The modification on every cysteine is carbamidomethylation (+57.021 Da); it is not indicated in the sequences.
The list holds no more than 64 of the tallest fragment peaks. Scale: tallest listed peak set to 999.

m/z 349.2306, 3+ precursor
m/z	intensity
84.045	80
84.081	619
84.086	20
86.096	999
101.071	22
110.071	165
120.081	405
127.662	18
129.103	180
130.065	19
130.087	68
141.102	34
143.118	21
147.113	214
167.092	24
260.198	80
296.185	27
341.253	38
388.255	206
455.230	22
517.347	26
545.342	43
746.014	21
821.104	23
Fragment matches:
ion	m/z
y1	147.113
y2	260.198
y4	388.255
b3	341.253
b5	545.342
y1-H2O	129.103
y1-NH3	130.087
a5	517.347
imm(K-NH3)	84.081
imm(L/I)	86.096
imm(F)	120.081
Interpretation: KIVFGLGAIK [99%]
Modifications: none; Molecular formula: C51H88N12O11; Monoisotopic mass: 1044.6696 Da; Share of listed intensity explained: 85%; Bond coverage: 5 of 9; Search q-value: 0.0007; Protein's organism: Helicobacter pylori; Measured neutral mass: 1044.670 Da; Residues the ladder does not order: K1-V3, F4-G5, G7-A8

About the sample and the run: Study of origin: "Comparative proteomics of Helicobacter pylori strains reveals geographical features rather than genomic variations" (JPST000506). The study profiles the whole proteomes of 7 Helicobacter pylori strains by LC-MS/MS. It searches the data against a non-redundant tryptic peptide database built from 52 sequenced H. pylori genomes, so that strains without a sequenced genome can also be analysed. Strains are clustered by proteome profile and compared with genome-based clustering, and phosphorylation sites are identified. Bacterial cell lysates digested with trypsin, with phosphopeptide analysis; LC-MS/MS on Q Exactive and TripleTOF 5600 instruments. Recorded for this sample: organism: Helicobacter pylori. Proteins were proteolysed with trypsin.